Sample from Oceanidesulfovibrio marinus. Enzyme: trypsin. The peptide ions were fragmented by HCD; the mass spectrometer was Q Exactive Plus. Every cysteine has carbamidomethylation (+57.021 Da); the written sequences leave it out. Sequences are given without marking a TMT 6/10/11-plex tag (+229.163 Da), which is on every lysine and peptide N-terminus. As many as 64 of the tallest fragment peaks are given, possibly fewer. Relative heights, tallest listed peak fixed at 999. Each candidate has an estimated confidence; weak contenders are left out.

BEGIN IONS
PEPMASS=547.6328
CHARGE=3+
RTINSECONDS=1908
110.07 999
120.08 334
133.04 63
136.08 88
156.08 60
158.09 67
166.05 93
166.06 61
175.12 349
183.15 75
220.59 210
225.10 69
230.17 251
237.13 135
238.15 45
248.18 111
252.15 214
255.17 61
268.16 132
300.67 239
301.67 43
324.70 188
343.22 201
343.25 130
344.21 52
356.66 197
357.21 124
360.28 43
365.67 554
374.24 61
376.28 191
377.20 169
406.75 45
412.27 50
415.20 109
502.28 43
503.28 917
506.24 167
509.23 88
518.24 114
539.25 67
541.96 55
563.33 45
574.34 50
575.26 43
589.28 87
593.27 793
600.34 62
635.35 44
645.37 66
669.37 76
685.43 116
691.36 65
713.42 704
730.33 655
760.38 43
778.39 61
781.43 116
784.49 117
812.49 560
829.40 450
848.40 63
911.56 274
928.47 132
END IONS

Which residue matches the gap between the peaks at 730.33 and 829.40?
The observed gap, 99.07, agrees with the residue mass of valine (V), 99.07.

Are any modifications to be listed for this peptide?
No, none.

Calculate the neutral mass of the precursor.
1639.877 Da = 3 × (m/z − 1.00728).

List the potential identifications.
ICPLVVHSEAMR
Estimated confidence: high, 99%

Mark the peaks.
110.07 [immonium H] | 133.04 [immonium C(cam)] | 158.09 [y1-NH3] | 175.12 [y1] | 225.10 [int. HS] | 230.17 [cleaved tag] | 237.13 [int. VH] | 343.25 [b1] | 356.66 [y6-H2O++] | 365.67 [y6++] | 377.20 [y3] | 415.20 [y7++] | 503.28 [b2] | 506.24 [y4] | 575.26 [y5-H2O] | 593.27 [y5] | 600.34 [b3] | 685.43 [a4] | 713.42 [b4] | 730.33 [y6] | 784.49 [a5] | 812.49 [b5] | 829.40 [y7] | 911.56 [b6] | 928.47 [y8]